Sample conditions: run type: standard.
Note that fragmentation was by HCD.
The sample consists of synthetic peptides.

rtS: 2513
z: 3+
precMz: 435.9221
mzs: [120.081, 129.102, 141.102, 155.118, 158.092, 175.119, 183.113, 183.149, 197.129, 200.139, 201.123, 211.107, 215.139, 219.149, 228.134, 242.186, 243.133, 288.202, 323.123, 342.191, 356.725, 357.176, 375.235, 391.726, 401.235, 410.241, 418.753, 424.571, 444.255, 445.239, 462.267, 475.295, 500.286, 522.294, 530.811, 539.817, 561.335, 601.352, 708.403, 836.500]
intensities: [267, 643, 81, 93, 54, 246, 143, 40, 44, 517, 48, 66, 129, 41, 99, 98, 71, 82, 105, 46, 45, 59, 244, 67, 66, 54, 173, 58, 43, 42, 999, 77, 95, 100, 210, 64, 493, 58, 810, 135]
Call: NLELKFVSSLR [99%]
Modifications: none; Measured neutral mass: 1304.744 Da; Order not shown by the fragments: N1-L2
Peak identities: 462.27 is y4; 708.40 is y6; 200.14 is a2; 561.34 is y5; 120.08 is Imm-F; 175.12 is y1; 375.24 is y3; 530.81 is y9-H2O++; 418.75 is y7++; 183.11 is int SL-H2O; 836.50 is y7; 215.14 is int LE-CO; 228.13 is b2; 242.19 is int LK; 288.20 is y2; 475.30 is y8++; 243.13 is int LE; 211.11 is b2-NH3; 539.82 is y9++; 357.18 is b3; 410.24 is y7-NH3++; 158.09 is y1-NH3; 201.12 is int SL; 444.26 is y4-H2O; 445.24 is y4-NH3